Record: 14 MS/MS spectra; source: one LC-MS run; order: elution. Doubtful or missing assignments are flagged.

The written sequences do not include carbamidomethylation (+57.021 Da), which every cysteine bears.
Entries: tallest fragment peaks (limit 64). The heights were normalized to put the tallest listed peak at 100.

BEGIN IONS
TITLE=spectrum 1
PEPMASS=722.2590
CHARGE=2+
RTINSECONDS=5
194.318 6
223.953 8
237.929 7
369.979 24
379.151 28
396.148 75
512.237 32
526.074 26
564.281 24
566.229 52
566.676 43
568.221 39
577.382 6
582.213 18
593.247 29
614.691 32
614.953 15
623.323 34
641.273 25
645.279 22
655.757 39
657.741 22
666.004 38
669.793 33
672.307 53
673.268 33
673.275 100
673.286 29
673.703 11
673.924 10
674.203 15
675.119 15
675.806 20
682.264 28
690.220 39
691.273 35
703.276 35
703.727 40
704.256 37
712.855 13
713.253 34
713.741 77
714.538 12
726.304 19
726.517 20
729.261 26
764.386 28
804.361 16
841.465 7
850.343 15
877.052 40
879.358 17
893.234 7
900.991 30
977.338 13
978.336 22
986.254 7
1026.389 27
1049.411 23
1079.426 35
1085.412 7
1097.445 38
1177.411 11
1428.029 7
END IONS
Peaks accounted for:
396.15 b3
582.21 b5
657.74 y11(2+)
673.27 prec-H3PO4(2+)
690.22 y5
713.25 prec-H2O(2+)
713.74 prec-NH3(2+)
850.34 b8-H2O
879.36 y8-H3PO4
977.34 y8
1079.43 y10-H3PO4
1177.41 y10
Top candidate: EHEADTANM(ox)S(ph)DK - fairly high, 85%; else EHEADT(ph)ANM(ox)SDK - very low, 15%
The site of the modification is ambiguous.
Modified residues: oxidation on M9 and phosphorylation on S10; Explained intensity: 23%; Bonds covered: 6 of 11; Observed mass: 1442.503 Da

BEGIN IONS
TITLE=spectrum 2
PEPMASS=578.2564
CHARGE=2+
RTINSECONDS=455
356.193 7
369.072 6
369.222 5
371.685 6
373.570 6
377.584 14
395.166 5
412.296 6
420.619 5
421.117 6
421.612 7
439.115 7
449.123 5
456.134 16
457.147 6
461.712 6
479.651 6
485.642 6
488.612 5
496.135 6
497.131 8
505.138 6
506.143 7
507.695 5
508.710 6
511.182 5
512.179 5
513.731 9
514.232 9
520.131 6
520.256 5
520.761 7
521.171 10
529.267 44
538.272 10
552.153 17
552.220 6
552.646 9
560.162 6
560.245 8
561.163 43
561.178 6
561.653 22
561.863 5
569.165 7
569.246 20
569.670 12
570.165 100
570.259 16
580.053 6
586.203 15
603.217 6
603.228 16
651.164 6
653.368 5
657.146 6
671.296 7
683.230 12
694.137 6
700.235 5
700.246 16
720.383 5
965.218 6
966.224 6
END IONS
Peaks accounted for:
369.22 y3
461.71 y8-NH3(2+)
513.73 y9(2+)
514.23 y9(2+) isotope
529.27 prec-H3PO4(2+)
569.25 prec-H2O(2+)
653.37 y6-H3PO4
Top candidate: ESTSSKS(ph)PPR - low, 60%; else ESTSS(ph)KSPPR - very low, 20%; else ESTS(ph)SKSPPR - very low, 5%
The site of the modification is ambiguous.
Observed mass: 1154.498 Da

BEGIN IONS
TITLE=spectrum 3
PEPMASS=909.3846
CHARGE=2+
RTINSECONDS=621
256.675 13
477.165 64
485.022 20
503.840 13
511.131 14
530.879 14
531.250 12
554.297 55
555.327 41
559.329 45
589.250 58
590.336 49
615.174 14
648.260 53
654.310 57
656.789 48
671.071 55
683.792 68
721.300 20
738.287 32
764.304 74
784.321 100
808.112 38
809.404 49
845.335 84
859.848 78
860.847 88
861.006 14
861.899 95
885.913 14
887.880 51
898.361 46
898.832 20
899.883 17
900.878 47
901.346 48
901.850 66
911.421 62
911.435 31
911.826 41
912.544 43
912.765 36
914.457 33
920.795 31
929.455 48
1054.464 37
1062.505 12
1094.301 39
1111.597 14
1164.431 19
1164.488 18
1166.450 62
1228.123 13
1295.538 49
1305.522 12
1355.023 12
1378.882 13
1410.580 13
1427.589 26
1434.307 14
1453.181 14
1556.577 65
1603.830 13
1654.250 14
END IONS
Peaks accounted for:
554.30 b5
648.26 b10-NH3(2+)
656.79 b10(2+)
738.29 y11-H2O(2+)
764.30 y6
900.88 prec-NH3(2+)
1054.46 b8
1295.54 b10-NH3
1410.58 b11-NH3
1427.59 b11
Top candidate: RAPQTY(ph)EKEEDEDK - fairly high, 90%
Modified residues: phosphorylation on Y6; Explained intensity: 18%; Bonds covered: 4 of 13; Observed mass: 1816.755 Da

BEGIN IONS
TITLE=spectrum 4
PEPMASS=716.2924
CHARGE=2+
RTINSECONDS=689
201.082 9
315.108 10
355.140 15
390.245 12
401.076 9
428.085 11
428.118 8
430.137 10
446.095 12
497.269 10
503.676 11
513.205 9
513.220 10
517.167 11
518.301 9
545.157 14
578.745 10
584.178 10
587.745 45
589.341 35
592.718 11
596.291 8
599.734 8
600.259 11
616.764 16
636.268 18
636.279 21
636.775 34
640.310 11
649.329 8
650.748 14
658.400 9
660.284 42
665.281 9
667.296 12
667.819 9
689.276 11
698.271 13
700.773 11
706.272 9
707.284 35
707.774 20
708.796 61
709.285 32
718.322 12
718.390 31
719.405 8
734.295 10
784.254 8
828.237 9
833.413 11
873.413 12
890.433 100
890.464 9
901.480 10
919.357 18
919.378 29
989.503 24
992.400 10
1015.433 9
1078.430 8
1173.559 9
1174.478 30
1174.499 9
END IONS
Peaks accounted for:
355.14 b3
513.22 b5
578.75 y10-H2O(2+)
587.75 y10(2+)
636.28 y11(2+)
667.30 prec-H3PO4(2+)
707.28 prec-H2O(2+)
707.77 prec-NH3(2+)
734.30 y5
919.36 y7
1174.50 y10
Top candidate: CPPSAGQTY(ph)SQR - low, 50%; else CPPSAGQTYS(ph)QR - very low, 30%; else CPPSAGQT(ph)YSQR - very low, 5%
The site of the modification is ambiguous.
Observed mass: 1430.570 Da

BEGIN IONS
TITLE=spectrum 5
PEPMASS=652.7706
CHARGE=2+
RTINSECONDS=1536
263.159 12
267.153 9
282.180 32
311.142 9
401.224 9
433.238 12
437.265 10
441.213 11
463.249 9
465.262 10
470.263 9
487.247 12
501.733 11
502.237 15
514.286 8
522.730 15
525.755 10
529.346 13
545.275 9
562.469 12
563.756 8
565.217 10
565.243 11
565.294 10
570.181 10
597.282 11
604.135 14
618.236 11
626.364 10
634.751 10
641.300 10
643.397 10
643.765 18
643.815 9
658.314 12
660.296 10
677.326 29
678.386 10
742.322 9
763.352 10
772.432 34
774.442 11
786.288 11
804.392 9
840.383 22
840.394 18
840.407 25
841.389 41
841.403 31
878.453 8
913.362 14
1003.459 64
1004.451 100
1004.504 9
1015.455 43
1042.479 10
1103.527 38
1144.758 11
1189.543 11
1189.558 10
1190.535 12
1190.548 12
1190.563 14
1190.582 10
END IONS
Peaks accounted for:
529.35 y4
563.76 y8-H2O(2+)
626.36 y5-NH3
643.40 y5
643.77 prec-H2O(2+)
772.43 y6
1015.46 y7
Top candidate: CEY(ph)ENLQLR - fairly high, 90%
Modified residues: phosphorylation on Y3; Explained intensity: 13%; Bonds covered: 4 of 8; Observed mass: 1303.527 Da

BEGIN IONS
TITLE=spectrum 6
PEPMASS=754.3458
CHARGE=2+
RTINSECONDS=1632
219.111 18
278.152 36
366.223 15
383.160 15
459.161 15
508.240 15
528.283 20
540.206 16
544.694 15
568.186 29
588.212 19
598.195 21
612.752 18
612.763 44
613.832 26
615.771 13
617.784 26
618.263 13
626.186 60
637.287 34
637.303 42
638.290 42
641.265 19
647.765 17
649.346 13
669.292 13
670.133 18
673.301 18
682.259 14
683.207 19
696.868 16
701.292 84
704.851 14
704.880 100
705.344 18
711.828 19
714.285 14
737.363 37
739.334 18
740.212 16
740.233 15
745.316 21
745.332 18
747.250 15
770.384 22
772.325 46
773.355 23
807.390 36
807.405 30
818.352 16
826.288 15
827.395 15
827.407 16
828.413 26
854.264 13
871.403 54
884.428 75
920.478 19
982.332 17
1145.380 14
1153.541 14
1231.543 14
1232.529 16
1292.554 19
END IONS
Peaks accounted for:
278.15 y2
459.16 b3
508.24 y4
588.21 b4
615.77 b10(2+)
637.29 y5
673.30 a5
701.29 b5
705.34 prec-H3PO4(2+)
745.33 prec-H2O(2+)
772.33 b6
807.39 y7
871.40 b7
920.48 y8
1292.55 y10
Top candidate: SKY(ph)EIAVETEMK - high, 99%
Modified residues: phosphorylation on Y3; Explained intensity: 28%; Bonds covered: 8 of 11; Observed mass: 1506.677 Da

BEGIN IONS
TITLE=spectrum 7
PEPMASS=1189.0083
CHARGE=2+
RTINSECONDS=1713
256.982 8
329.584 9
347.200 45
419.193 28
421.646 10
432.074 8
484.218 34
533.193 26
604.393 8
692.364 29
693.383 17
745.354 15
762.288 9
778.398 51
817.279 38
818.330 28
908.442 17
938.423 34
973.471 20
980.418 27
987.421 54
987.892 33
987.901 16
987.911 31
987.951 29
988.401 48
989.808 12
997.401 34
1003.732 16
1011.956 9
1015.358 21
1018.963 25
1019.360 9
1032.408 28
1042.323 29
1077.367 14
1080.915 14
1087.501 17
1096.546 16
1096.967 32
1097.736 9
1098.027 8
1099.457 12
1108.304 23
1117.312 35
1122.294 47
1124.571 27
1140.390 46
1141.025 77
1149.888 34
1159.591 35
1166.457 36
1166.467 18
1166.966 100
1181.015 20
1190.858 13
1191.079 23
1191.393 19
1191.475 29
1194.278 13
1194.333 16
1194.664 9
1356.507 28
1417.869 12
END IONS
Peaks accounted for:
419.19 b4
745.35 b7
778.40 y8
1087.50 b10
1096.97 y20(2+)
Top candidate: SPAYTPQNLDSES(ph)ESGSSIAEK - very low, 30%; else SPAYTPQNLDS(ph)ESESGSSIAEK - very low, 25%
The site of the modification is ambiguous.
Observed mass: 2376.002 Da

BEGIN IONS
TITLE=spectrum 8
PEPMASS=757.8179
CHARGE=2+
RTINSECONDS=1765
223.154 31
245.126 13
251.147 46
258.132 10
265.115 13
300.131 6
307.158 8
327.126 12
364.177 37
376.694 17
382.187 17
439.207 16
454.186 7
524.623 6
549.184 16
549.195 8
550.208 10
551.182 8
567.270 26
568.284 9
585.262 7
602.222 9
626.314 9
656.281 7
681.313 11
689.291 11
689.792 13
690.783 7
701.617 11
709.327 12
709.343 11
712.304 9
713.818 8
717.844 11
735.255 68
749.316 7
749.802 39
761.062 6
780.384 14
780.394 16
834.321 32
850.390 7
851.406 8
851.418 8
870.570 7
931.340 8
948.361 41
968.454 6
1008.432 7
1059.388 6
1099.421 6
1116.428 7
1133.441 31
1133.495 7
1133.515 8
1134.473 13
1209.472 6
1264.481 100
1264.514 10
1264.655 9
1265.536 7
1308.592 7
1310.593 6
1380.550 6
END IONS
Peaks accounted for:
223.15 a2
251.15 b2
300.13 internal GQN
364.18 b3-H2O
382.19 b3
439.21 b4
549.18 y3
567.27 b5
681.31 b6
689.29 y11(2+)
689.79 y11(2+) isotope
735.26 y5
780.38 b7
834.32 y6
851.42 b8
931.34 y7-NH3
948.36 y7
1059.39 y8-NH3
1116.43 y9-NH3
1133.44 y9
1209.47 b10
1264.48 y10
Top candidate: HIMGQNVADY(ph)MR - high, 99%
Modified residues: phosphorylation on Y10; Explained intensity: 58%; Bonds covered: 10 of 11; Observed mass: 1513.621 Da

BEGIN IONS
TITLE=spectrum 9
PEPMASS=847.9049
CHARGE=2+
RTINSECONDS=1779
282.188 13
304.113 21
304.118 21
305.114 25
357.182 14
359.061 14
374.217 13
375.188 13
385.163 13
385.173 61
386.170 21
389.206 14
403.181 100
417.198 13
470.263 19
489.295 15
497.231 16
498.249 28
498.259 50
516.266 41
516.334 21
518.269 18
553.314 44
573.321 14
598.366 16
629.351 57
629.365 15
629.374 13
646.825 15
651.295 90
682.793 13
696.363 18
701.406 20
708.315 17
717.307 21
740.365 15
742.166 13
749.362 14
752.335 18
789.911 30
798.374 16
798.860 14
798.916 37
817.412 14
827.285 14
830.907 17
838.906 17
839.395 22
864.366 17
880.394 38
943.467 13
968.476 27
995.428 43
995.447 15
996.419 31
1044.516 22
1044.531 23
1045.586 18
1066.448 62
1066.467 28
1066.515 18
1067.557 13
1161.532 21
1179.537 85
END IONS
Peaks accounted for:
304.11 b3
375.19 a4
385.17 b4-H2O
403.18 b4
498.26 b5-H2O
516.27 b5
553.31 y5-H3PO4
629.35 b6
646.83 y11(2+)
651.30 y5
696.36 y12(2+)
752.34 y6
798.92 prec-H3PO4(2+)
838.91 prec-H2O(2+)
839.40 prec-NH3(2+)
880.39 y7
943.47 b9
968.48 y9-H3PO4
995.43 y8
1044.52 b10
1066.45 y9
1161.53 y10-H2O
1179.54 y10
Top candidate: TDSVIIADQTPT(ph)PTR - medium, 70%; else TDSVIIADQTPTPT(ph)R - very low, 30%
The site of the modification is ambiguous.
Observed mass: 1693.795 Da

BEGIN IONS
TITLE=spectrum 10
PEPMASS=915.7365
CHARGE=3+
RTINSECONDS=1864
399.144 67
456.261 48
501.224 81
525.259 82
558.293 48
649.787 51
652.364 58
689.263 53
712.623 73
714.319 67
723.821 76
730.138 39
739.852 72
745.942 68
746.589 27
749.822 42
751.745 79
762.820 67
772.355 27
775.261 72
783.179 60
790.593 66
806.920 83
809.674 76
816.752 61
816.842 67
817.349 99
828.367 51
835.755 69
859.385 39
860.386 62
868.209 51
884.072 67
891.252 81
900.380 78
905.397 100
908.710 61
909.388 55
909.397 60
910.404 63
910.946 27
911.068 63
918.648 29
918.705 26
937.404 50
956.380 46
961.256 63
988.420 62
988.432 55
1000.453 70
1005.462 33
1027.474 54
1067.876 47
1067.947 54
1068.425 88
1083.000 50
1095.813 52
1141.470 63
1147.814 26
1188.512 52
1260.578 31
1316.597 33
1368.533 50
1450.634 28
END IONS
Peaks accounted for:
558.29 b6
649.79 b12(2+)
714.32 y6
816.84 b15(2+)
817.35 b15(2+) isotope
900.38 b17-NH3(2+)
937.40 b18(2+)
1000.45 y10
Top candidate: ASGKVDPTY(ph)GLESSCIAGTGPDEPEK - low, 60%
Observed mass: 2744.188 Da

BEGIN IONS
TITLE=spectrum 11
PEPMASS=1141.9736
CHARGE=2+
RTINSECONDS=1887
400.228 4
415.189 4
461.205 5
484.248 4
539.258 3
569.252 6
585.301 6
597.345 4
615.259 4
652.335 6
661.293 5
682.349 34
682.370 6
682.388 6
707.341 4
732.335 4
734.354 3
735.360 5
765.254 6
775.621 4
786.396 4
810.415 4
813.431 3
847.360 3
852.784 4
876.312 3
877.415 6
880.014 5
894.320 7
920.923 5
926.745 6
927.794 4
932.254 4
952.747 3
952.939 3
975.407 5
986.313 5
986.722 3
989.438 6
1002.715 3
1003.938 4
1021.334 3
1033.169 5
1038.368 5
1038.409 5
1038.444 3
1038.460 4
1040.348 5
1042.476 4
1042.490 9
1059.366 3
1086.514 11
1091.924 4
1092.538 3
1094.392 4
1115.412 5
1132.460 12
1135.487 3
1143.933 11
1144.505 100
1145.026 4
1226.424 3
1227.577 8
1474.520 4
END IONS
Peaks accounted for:
461.21 b4-NH3
585.30 y5
682.35 y6
810.42 y7
1038.37 b8-H2O
1227.58 y11
Top candidate: YNSLDGY(ph)YSVACQPPSEPR - very low, 30%; else YNSLDGYY(ph)SVACQPPSEPR - very low, 25%
The site of the modification is ambiguous.
Observed mass: 2281.933 Da

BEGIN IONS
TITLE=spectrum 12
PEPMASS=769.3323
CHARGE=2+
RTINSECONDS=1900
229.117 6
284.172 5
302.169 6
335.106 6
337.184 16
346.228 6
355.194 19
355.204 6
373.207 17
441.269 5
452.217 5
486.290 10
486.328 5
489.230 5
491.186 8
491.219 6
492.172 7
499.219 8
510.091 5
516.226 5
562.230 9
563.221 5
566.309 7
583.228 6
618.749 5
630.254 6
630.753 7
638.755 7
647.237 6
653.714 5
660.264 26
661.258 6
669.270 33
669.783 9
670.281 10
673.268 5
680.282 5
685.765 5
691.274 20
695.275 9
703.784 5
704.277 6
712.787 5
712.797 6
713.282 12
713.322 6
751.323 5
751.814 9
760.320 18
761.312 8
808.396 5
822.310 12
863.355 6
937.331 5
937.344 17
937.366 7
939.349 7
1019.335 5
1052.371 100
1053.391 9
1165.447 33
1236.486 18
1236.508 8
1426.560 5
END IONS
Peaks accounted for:
229.12 internal ID
302.17 b3
355.19 b4-H2O
373.21 b4
486.29 b5
491.19 y3
562.23 y4
583.23 y9(2+)
618.75 y10(2+)
660.26 y11-H2O(2+)
669.27 y11(2+)
673.27 y5-H2O
691.27 y5
703.78 y12-H2O(2+)
704.28 y12-NH3(2+)
712.79 y12(2+)
760.32 prec-H2O(2+)
822.31 y6
937.33 y7
1052.37 y8
1165.45 y9
1236.49 y10
Top candidate: ISTAIDDMEAY(ph)TK - high, 99%
Modified residues: phosphorylation on Y11; Explained intensity: 56%; Bonds covered: 10 of 12; Observed mass: 1536.650 Da

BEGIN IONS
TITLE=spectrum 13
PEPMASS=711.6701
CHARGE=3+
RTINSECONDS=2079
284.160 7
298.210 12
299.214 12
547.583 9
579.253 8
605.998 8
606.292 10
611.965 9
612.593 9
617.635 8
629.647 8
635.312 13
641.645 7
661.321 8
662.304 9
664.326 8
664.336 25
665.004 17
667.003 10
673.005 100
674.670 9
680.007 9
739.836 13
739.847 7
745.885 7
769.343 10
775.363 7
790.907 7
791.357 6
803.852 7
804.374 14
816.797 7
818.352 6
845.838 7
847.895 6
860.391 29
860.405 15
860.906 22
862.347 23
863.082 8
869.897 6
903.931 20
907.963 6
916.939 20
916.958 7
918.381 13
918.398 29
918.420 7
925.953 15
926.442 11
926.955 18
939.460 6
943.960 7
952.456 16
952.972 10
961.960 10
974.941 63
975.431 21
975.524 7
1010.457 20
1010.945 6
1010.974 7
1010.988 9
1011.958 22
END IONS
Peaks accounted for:
298.21 b3
745.89 b13(2+)
918.40 y15(2+)
925.95 y16-H3PO4(2+)
952.46 b17-H3PO4(2+)
974.94 y16(2+)
1010.46 y17(2+)
Top candidate: IALLEEENSRPHTNETS(ph)L - low, 55%; else IALLEEENSRPHTNET(ph)SL - very low, 30%
The site of the modification is ambiguous.
Observed mass: 2131.988 Da

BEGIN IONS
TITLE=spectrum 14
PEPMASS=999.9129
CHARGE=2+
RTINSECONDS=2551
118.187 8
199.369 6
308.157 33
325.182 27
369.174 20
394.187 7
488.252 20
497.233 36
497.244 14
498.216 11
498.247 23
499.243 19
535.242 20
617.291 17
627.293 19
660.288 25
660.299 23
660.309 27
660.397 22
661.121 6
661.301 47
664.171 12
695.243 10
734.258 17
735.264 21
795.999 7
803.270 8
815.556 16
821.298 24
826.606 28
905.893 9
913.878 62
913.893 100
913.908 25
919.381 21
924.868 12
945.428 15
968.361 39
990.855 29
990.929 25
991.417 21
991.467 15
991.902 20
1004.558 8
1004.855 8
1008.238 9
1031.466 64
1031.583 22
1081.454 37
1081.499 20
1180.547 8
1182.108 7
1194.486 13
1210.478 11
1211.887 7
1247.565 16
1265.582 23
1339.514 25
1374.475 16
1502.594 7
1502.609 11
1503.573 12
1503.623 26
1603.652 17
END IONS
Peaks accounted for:
488.25 internal PQVY
497.23 b5
535.24 internal YEEL
617.29 internal PQVYE
660.30 b6
734.26 y5
803.27 y6-H2O
821.30 y6
913.89 y14(2+)
968.36 y7
991.42 prec-NH3(2+)
1031.47 b9
1081.45 y8
1210.48 y9
1247.57 b11-H2O
1265.58 b11
1339.51 y10
1502.59 y11
Top candidate: GDPQVYEELFSY(ph)SCPK - high, 99%
Modified residues: phosphorylation on Y12; Explained intensity: 38%; Bonds covered: 8 of 15; Observed mass: 1997.811 Da

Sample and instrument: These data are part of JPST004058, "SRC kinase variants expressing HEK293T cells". Organism of origin: Homo sapiens. Recorded for this sample: strain: HEK293T; material: cell lysate; extract: TiO2 phosphopeptide enrichment. The enzyme used for digestion was trypsin.